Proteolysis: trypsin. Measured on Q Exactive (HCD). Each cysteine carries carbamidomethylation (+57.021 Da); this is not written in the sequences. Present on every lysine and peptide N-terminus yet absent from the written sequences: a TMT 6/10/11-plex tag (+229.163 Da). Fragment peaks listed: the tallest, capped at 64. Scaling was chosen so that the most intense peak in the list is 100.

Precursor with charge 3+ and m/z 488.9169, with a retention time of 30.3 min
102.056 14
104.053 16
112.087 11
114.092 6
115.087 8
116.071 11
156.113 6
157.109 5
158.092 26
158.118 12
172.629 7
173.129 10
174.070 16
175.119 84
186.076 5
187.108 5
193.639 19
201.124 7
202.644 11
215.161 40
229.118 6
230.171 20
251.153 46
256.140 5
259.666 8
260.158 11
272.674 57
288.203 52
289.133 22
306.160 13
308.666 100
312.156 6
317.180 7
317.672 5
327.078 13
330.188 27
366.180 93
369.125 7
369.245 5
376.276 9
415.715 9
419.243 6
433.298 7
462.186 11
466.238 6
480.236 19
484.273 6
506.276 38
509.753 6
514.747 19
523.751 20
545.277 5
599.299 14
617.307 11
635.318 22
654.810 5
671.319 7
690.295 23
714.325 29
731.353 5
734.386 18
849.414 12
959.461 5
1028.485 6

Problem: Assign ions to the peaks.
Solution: 102.056 immonium E, 104.053 immonium M, 112.087 immonium R-NH3, 157.109 y1-H2O, 158.092 y1-NH3, 173.129 internal-SI-CO, 175.119 y1, 193.639 b1++, 201.124 internal-SI, 229.118 internal-VE, 230.171 whole tag, 251.153 b2++, 289.133 y2-NH3, 306.160 y2, 308.666 b3++, 366.180 b4++, 415.715 b5++, 419.243 y3, 480.236 b6++, 484.273 b2-NH3, 506.276 y4, 514.747 b7-H2O++, 523.751 b7++, 599.299 b3-NH3, 617.307 y5-H2O, 635.318 y5, 714.325 b4-NH3, 731.353 b4, 734.386 y6, 849.414 y7, 959.461 b6, 1028.485 b7-H2O

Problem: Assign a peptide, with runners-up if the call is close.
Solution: RDDDVESIMR 0.99

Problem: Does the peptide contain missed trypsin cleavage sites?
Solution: missed=1; after R1.